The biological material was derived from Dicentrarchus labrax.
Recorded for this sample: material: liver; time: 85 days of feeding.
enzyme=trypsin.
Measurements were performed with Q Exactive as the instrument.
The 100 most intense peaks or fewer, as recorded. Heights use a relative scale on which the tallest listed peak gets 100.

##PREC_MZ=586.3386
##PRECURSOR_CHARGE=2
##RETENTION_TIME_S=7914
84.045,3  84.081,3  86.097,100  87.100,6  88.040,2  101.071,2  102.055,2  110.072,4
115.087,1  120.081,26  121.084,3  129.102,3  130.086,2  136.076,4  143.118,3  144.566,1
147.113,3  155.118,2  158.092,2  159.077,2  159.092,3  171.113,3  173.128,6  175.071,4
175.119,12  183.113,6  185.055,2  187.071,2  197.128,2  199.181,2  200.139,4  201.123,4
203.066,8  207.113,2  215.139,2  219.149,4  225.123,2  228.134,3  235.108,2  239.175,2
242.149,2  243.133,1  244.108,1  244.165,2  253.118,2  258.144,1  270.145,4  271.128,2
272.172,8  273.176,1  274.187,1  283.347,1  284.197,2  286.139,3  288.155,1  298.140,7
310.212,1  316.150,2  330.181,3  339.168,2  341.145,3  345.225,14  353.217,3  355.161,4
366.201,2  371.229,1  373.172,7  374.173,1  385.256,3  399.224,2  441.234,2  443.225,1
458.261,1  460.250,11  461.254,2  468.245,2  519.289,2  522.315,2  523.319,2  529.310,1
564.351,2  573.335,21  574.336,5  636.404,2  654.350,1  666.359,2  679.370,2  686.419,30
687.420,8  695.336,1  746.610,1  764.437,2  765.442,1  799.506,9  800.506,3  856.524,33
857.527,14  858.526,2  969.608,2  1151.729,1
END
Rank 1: DSIGLLLDAVR
Certainty: high
PTMs: none | Monoisotopic mass: 1170.6608 Da | Precursor mass error: +1.5 ppm | Share of listed intensity explained: 70% | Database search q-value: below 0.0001 | Species: Dicentrarchus labrax | Measured neutral mass: 1170.663 Da | Residues the ladder does not order: D1-S2
Explained peaks: immonium L/I 86.097 | immonium L/I+i 87.100 | a1 88.040 | int IG-28 143.118 | y1-17 158.092 | int DA-28 159.077 | int IG 171.113 | int SI-28 173.128 | a2 175.071 | y1 175.119 | int SI-18 183.113 | b2-18 185.055 | int DA 187.071 | int SI 201.123 | b2 203.066 | int SIG 258.144 | y2 274.187 | int IGL 284.197 | int DAV 286.139 | a3 288.155 | b3-18 298.140 | b3 316.150 | y3 345.225 | b4-18 355.161 | int SIGL 371.229 | b4 373.172 | b4+i 374.173 | int LDAV 399.224 | y4-17 443.225 | y4 460.250 | y4+i 461.254 | b5-18 468.245 | y5 573.335 | y5+i 574.336 | y6 686.419 | y6+i 687.420 | y7 799.506 | y7+i 800.506 | y8 856.524 | y8+i 857.527 | y8+2i 858.526 | y9 969.608